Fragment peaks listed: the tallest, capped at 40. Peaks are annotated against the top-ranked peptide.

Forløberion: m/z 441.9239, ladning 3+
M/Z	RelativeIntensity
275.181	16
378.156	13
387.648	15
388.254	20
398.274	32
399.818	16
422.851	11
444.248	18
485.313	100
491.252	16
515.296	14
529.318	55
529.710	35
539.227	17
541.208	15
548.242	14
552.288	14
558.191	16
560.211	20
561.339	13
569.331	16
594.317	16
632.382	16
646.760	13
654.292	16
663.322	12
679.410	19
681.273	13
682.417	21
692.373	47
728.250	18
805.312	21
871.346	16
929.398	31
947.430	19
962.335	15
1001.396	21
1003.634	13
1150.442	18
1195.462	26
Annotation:
y3+ +IQK: 388.254
y4+ +P: 485.313
y5+ +F: 632.382
b4+: 398.274
b5+ +M: 529.318
b6+ +Y: 692.373
Call: KAVVMYFPIQK, probability 0.99
Modified residues: none; Error: +5.9 ppm; Stretches of unproven order: K1-V4, I9-K11

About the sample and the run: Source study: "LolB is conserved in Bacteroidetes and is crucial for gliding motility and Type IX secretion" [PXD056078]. Source species: Flavobacterium johnsoniae. Enzymatic digestion was performed using trypsin. The data come from timsTOF Pro.